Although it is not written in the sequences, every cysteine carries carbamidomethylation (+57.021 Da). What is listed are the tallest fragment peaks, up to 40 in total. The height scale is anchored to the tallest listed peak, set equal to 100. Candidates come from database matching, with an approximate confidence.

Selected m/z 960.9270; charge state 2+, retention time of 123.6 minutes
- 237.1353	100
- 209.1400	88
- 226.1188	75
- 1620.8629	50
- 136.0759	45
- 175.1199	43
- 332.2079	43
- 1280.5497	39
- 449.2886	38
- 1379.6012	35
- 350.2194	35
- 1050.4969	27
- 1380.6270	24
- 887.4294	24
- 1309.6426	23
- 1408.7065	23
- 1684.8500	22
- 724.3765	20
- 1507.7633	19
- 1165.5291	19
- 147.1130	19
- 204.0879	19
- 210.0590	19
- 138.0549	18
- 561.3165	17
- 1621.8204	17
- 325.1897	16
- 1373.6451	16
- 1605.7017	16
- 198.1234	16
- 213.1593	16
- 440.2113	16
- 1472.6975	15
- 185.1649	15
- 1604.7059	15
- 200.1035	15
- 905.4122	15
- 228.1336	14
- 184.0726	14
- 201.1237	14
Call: GSGDPQVDDYYYVTWR - firm, 99%
Theoretical neutral mass: 1919.8326 Da | Precursor mass error: +3.6 ppm | Backbone bonds with an ion: 9 of 15 | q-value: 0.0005 | Source protein: Protein PAT1 homolog 1 (patr-1, Q20374) | Residues: 462-477 | Taxon: Caenorhabditis elegans | Residues whose order the peaks leave open: G1-D4, P5-Q6, V13-W15
Labelled peaks: imm Y = 136.0759 | y1 = 175.1199 | b3-H2O = 184.0726 | DPQV internal = 440.2113 | y4 = 561.3165 | y5 = 724.3765 | y6 = 887.4294 | y7 = 1050.4969 | y8 = 1165.5291 | y9 = 1280.5497 | y10 = 1379.6012 | y12 = 1604.7059 | y12 iso1 = 1605.7017

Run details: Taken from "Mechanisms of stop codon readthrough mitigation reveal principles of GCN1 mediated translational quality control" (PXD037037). The study covers Caenorhabditis elegans and Homo sapiens. Cleavage enzyme: trypsin. These are HCD spectra acquired on Q Exactive HF.